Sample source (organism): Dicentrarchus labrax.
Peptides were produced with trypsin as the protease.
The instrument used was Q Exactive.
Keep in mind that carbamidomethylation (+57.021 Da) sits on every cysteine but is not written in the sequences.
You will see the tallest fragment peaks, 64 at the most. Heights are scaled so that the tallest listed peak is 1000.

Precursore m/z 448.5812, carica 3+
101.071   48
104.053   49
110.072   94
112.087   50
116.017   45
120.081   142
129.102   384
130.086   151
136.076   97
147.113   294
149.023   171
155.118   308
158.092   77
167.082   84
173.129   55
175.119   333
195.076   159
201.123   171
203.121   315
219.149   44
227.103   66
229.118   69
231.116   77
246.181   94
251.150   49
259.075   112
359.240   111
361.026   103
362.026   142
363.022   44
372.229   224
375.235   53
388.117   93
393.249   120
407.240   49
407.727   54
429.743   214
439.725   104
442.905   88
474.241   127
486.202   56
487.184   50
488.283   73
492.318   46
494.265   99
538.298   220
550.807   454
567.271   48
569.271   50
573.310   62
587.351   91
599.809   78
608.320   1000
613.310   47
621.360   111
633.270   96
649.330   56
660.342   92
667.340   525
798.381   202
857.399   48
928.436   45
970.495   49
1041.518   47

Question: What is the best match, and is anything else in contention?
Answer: KDLEDRVEALR (0.99)

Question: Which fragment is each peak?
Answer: 608.32 [y10^2], 550.81 [y9^2], 175.12 [y1], 372.23 [y6^2], 429.74 [y7^2], 359.24 [y3], 494.27 [y8^2], 587.35 [y5], 442.91 [prec-17^3], 599.81 [y10-17^2], 158.09 [y1-17], 488.28 [y4], 227.10 [b2-17], 112.09 [imm R-17], 970.50 [y8-17]